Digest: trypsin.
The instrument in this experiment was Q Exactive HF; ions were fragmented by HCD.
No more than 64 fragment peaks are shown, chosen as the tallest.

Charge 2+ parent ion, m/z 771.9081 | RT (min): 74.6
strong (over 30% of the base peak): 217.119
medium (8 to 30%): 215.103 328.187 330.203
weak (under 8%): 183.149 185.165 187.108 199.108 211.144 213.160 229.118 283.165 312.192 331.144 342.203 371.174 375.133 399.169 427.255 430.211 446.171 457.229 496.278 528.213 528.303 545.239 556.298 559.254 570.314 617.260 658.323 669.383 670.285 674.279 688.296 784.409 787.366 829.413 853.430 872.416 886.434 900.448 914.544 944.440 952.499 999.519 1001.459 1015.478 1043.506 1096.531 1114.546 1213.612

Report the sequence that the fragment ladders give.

The precursor, m/z 771.9081 with charge state 2+, has neutral mass 1541.802 Da.

b series, read from the N-terminus, starting from a proton (1.007):
b2 215.103: +214.096 = a gap that could be D + V
b3 328.187: +113.084 = L/I
b4 427.255: +99.068 = V
b5 556.298: +129.043 = E
b6 669.383: +113.085 = L/I
b7 784.409: +115.026 = D
b8 944.440: +160.031 = C(+57.02)
b9 1043.506: +99.066 = V
b10 1114.546: +71.040 = A
b11 1213.612: +99.066 = V
Gap from the last b ion to MH+ - H2O: 311.19 = a gap, left open

Combined: <214.096>LVELDC[Carbamidomethyl]VAV<311.19>. These steps give only the mass of each gap. L = Leu or Ile.

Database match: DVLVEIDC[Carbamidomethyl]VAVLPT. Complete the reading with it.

Gap 214.096 -> DV (214.095)
Gap 311.19 -> LPT (311.185)
The whole peptide comes to 1541.801 Da, against 1541.802 measured.

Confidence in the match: very strong
Ions assigned:
217.119 → y2
330.203 → y3
215.103 → b2
328.187 → b3
427.255 → b4
556.298 → b5
669.383 → b6
784.409 → b7
944.440 → b8
1043.506 → b9
1114.546 → b10
1213.612 → b11
199.108 → y2-H2O
312.192 → y3-H2O
1096.531 → b10-H2O
187.108 → a2
528.303 → a5
183.149 → int. LP-CO
185.165 → int. VL-CO
211.144 → int. LP
213.160 → int. VL
229.118 → int. VE
331.144 → int. C[Carbamidomethyl]VA
342.203 → int. LVE
375.133 → int. DC[Carbamidomethyl]V
430.211 → int. C[Carbamidomethyl]VAV
446.171 → int. DC[Carbamidomethyl]VA
457.229 → int. VEID